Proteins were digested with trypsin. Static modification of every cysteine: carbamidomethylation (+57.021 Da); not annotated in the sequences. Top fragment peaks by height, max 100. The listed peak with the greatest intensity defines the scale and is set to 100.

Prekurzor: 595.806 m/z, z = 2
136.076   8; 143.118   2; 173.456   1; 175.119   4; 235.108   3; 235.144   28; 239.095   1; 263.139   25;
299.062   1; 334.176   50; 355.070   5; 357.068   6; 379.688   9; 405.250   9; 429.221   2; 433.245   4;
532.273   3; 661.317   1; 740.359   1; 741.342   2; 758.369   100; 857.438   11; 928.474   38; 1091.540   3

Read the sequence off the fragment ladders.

Since the precursor at m/z 595.806 has charge 2+, its neutral mass is 1189.597 Da.

With water plus a proton (19.018) as the starting point, the y ladder from the C-terminus reads:
y1 175.119: +156.101 = R
y? 532.273: +357.154 = a gap (residues unknown)
y? 661.317: +129.044 = E
y? 758.369: +97.052 = P
y? 857.438: +99.069 = V
y? 928.474: +71.036 = A
y? 1091.540: +163.066 = Y
Going from the last y ion to the whole peptide (MH+): 99.06 = V

b fragments, read from the N-terminus, starting with one proton (1.007):
b2 263.139: +262.132 = tentatively V + Y, order unknown
b3 334.176: +71.037 = A
b4 433.245: +99.069 = V

Sequence with mass gaps: VYAVPE<gap 357.154>R.

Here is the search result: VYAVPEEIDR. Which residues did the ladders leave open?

The gap of 357.154 is EID, calculated 357.154.
Total: 1189.598 Da calculated, 1189.597 Da from the precursor.

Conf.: 0.99
Ions assigned:
175.119	y(1)
532.273	y(4)
661.317	y(5)
758.369	y(6)
379.688	y(6)(2+)
857.438	y(7)
429.221	y(7)(2+)
928.474	y(8)
1091.540	y(9)
263.139	b(2)
334.176	b(3)
433.245	b(4)
740.359	y(6)-H2O
741.342	y(6)-NH3
235.144	a(2)
405.250	a(4)
235.108	internal YA
136.076	Imm-Y